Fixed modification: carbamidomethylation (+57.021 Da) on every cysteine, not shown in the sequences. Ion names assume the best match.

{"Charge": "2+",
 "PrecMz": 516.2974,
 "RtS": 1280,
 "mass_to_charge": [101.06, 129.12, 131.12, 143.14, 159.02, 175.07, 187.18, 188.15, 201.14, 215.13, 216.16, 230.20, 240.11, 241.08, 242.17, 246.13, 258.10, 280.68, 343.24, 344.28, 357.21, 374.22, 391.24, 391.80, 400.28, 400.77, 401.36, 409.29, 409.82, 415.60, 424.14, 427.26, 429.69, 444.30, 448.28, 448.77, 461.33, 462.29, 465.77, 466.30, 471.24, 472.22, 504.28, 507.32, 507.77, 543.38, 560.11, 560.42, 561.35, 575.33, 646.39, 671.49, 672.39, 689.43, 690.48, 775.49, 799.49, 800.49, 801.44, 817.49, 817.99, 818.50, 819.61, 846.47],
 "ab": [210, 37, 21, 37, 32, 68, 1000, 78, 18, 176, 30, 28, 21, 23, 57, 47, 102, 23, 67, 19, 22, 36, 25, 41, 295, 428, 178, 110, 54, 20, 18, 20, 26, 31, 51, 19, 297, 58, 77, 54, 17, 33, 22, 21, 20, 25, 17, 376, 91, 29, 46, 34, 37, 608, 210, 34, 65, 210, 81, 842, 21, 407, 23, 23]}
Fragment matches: 175.07 = y1; 187.18 = a2; 215.13 = b2; 246.13 = y2; 280.68 = y5(2+); 343.24 = b3; 357.21 = y3-NH3; 374.22 = y3; 400.28 = y7-H2O(2+); 409.29 = y7(2+); 461.33 = y4; 462.29 = y4+i; 465.77 = y8(2+); 472.22 = b4; 507.32 = prec-H2O(2+); 560.42 = y5; 561.35 = y5+i; 671.49 = y6-H2O; 672.39 = y6-NH3; 689.43 = y6; 690.48 = y6+i; 799.49 = y7-H2O; 800.49 = y7-NH3; 801.44 = y7-NH3+i; 817.49 = y7
Likeliest peptide: TLQEVSKAR (0.99)
Modifications: none
Formula: C43H78N14O15
Precursor error: +3.0 ppm
Bonds covered: 8 of 8
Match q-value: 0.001
Residues whose order the peaks leave open: none

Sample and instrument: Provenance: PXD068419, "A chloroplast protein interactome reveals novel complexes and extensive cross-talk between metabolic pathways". Sample from Chlamydomonas reinhardtii. Cryo-ground cells, digitonin solubilization, anti-FLAG magnetic bead pull-down with 3xFLAG peptide elution, short SDS-PAGE, in-gel trypsin digestion; nanoLC C18 30-min gradient, Orbitrap Fusion Lumos DDA positive mode, HCD ion-trap MS2. Recorded for this sample: material: cells; genotype: expressing Venus-3xFLAG-tagged chloroplast protein; treatment: anti-FLAG affinity purification; medium: TP medium, air bubbling, 150 umol photons m-2 s-1 light; extract: FLAG pull-down eluate, in-gel tryptic digest. Proteins were digested with trypsin. Mass spectrometer: Orbitrap Fusion Lumos. MS2 resolution: low (0.5 m/z tolerance).